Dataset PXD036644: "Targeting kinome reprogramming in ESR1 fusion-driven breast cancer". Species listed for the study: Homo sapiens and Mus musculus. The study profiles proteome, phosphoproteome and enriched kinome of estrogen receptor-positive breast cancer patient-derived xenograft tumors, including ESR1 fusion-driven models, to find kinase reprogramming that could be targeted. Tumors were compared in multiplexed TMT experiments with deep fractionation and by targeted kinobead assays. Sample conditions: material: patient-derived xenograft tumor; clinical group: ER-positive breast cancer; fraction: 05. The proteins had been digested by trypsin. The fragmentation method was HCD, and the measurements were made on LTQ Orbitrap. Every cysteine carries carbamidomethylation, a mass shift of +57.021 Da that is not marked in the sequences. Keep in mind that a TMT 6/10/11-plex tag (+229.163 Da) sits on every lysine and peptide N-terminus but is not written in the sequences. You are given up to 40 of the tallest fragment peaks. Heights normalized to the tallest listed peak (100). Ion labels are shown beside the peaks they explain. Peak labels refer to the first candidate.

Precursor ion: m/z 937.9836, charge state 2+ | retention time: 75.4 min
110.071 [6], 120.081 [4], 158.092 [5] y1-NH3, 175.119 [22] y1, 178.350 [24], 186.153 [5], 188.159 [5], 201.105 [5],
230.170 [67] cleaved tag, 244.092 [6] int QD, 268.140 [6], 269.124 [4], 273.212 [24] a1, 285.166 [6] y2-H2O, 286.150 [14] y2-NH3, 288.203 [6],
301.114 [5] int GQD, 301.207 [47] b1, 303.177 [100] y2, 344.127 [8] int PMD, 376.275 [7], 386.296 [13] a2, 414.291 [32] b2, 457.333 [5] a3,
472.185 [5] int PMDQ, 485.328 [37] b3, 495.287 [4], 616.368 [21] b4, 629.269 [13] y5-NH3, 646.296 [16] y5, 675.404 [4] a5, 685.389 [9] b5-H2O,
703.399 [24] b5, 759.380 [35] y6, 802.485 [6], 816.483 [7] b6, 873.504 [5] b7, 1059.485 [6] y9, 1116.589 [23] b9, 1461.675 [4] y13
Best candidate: AIAMSLGQDIPMDQR, high
Modified residues: only the fixed ones
Precursor mass error: -3.5 ppm
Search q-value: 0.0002
Residues whose order the peaks leave open: Q8-D9, P11-D13